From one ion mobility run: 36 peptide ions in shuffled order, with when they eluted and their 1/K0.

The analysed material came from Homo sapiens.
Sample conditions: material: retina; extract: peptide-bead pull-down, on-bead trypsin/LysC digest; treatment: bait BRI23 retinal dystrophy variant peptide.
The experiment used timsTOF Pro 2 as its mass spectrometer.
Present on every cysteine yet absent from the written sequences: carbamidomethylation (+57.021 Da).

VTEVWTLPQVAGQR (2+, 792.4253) RT 33.9 min; 1/K0 = 1.044
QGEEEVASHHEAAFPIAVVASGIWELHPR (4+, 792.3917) RT 42.0 min; 1/K0 = 1.105
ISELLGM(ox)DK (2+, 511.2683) RT 23.3 min; 1/K0 = 0.847
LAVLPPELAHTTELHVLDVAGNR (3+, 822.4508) RT 37.5 min; 1/K0 = 1.061
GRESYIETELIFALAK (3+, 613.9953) RT 40.8 min; 1/K0 = 0.899
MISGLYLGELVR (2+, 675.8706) RT 39.5 min; 1/K0 = 0.995
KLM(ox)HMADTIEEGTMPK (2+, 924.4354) RT 20.0 min; 1/K0 = 1.134
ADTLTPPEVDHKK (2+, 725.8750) RT 10.7 min; 1/K0 = 0.994
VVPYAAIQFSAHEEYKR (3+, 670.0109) RT 26.9 min; 1/K0 = 0.958
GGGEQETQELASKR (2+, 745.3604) RT 8.8 min; 1/K0 = 1.018
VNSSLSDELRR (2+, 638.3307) RT 14.4 min; 1/K0 = 0.970
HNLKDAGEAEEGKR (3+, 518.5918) RT 5.6 min; 1/K0 = 0.804
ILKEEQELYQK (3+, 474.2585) RT 14.4 min; 1/K0 = 0.792
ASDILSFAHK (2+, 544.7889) RT 23.1 min; 1/K0 = 0.895
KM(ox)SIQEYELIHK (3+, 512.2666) RT 21.1 min; 1/K0 = 0.805
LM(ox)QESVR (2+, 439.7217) RT 6.4 min; 1/K0 = 0.782
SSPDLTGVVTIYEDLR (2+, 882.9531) RT 41.9 min; 1/K0 = 1.139
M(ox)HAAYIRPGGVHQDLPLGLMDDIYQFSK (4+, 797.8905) RT 39.6 min; 1/K0 = 1.009
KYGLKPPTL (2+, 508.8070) RT 20.8 min; 1/K0 = 0.920
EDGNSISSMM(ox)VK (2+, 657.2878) RT 14.1 min; 1/K0 = 0.936
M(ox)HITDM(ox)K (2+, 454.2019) RT 10.4 min; 1/K0 = 0.781
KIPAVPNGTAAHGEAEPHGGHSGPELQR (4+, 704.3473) RT 12.9 min; 1/K0 = 0.957
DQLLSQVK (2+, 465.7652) RT 23.7 min; 1/K0 = 0.793
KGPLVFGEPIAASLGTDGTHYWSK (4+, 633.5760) RT 35.4 min; 1/K0 = 0.945
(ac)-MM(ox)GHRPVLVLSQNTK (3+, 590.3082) RT 22.9 min; 1/K0 = 0.868
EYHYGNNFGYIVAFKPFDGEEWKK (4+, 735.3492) RT 36.3 min; 1/K0 = 0.980
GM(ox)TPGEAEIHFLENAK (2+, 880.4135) RT 33.2 min; 1/K0 = 1.154
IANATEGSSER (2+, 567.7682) RT 5.4 min; 1/K0 = 0.834
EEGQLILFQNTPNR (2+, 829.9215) RT 32.0 min; 1/K0 = 1.068
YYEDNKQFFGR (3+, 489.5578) RT 18.1 min; 1/K0 = 0.789
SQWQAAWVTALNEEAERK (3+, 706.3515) RT 37.1 min; 1/K0 = 0.964
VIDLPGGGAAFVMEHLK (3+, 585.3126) RT 40.1 min; 1/K0 = 0.957
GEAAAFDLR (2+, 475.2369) RT 20.5 min; 1/K0 = 0.825
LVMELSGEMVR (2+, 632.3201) RT 30.7 min; 1/K0 = 0.938
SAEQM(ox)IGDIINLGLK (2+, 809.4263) RT 39.7 min; 1/K0 = 1.061
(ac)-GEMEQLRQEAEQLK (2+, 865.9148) RT 33.9 min; 1/K0 = 1.138